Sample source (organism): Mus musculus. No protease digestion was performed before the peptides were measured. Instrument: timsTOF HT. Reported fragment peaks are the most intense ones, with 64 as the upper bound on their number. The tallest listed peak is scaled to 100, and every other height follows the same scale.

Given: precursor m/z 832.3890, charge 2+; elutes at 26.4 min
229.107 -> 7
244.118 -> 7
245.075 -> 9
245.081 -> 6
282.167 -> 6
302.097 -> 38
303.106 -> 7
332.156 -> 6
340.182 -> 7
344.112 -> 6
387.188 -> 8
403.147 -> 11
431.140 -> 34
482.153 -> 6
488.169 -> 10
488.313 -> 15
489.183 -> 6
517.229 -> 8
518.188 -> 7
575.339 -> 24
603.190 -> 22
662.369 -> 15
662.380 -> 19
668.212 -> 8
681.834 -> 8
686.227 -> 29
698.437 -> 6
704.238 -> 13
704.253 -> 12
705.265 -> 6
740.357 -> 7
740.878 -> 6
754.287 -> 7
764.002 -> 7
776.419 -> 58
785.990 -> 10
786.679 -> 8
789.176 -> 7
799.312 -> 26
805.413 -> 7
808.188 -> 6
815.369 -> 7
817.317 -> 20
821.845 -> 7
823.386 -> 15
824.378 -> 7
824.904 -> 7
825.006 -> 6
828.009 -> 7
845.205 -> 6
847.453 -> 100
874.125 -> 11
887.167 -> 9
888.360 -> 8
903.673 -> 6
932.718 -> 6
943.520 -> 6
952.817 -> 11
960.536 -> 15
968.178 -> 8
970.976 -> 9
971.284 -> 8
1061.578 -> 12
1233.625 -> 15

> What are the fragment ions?
488.313 y(4) | 575.339 y(5) +S | 662.369 y(6) +S | 776.419 y(7) +N | 847.453 y(8) +A | 960.536 y(9) +L | 1061.578 y(10) +T | 1233.625 y(12) +GD | 681.834 y(13)^2 +E | 302.097 b(3) +DAD | 431.140 b(4) +E | 488.169 b(5) +G | 603.190 b(6) +D | 704.238 b(7) +T | 817.317 b(8) +L | 888.360 b(9) +A | 943.520 y(9)-NH3 | 686.227 b(7)-H2O | 799.312 b(8)-H2O | 403.147 a(4) | 823.386 precursor-H2O^2 | 245.075 int DE | 387.188 int GDTL

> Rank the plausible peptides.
{"DADEGDTLANSSDLLK": "99%"}

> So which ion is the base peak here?
The m/z 847.453 peak is y(8), meaning the last 8 residues (ANSSDLLK), charge 1+.